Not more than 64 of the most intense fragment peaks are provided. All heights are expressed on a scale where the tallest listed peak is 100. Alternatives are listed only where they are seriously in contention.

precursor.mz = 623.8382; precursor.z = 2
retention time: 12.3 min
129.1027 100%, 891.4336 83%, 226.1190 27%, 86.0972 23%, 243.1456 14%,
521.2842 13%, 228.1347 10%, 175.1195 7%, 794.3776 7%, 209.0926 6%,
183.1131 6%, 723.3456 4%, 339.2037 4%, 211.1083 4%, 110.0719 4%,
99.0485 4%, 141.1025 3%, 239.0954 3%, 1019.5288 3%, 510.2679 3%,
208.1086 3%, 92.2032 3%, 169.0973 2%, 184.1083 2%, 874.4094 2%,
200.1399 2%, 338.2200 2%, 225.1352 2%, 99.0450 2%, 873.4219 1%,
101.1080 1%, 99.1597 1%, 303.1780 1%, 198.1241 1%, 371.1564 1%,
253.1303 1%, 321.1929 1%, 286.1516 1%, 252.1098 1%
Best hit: LNKPASDFAQR
ID confidence: secure
PTMs: none
Molecular formula: C54H87N17O17
Matched intensity: 54%
Bonds covered: 7 of 10
Measured neutral mass: 1245.662 Da
Annotation: [(86.0972, "imm(L/I)"), (101.1080, "imm(K)"), (141.1025, "PA-CO internal"), (169.0973, "PA internal"), (175.1195, "y1"), (200.1399, "a2"), (211.1083, "b2-NH3"), (228.1347, "b2"), (243.1456, "NK internal"), (286.1516, "y2-NH3"), (303.1780, "y2"), (338.2200, "b3-H2O"), (339.2037, "b3-NH3"), (371.1564, "PASD internal"), (510.2679, "y9(2+)"), (521.2842, "y4"), (723.3456, "y6"), (794.3776, "y7"), (873.4219, "y8-H2O"), (874.4094, "y8-NH3"), (891.4336, "y8"), (1019.5288, "y9")]

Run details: Digestion was done with trypsin. Fragment spectra were generated by HCD and measured on Q Exactive.